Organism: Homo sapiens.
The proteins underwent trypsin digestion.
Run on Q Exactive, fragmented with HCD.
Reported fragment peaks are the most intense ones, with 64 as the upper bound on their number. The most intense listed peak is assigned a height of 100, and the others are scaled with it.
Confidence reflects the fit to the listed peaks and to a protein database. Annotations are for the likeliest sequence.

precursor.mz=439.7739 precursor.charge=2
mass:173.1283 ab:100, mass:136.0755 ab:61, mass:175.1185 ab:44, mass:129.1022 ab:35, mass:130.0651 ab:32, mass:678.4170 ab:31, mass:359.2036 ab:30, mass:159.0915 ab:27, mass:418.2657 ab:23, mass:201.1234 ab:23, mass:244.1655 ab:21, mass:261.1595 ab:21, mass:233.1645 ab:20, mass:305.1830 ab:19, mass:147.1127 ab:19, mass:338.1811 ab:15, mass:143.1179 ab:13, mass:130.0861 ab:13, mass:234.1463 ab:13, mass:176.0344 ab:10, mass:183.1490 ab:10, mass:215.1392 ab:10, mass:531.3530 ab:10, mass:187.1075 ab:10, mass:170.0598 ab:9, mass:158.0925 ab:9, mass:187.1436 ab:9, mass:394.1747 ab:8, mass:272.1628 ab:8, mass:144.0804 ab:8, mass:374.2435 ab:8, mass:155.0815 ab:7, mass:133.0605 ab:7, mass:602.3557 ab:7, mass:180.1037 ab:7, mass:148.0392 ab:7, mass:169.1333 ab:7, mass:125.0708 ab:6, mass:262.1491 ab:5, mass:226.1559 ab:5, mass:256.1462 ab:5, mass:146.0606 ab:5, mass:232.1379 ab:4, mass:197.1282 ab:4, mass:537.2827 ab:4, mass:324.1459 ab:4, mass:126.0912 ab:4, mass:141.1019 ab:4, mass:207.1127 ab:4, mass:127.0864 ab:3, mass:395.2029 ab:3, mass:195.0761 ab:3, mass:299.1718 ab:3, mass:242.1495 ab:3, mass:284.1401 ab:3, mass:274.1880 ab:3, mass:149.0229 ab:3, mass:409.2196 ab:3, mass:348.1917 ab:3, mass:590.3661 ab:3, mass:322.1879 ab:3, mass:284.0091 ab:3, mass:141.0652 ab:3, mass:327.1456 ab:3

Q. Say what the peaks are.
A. 147.1127: y1 +K; 234.1463: y2 +S; 305.1830: y3 +A; 418.2657: y4 +I; 531.3530: y5 +I; 678.4170: y6 +F; 201.1234: b2 +SL; 348.1917: b3 +F; 129.1022: y1-18; 130.0861: y1-17; 173.1283: a2; 272.1628: int(IAS); 374.2435: int(LFI)

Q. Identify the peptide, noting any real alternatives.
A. SLFIIASK (99%)

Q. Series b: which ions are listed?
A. b2 and b3.

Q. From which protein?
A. Glucose-6-phosphate isomerase (GPI, P06744), residues 204 to 211.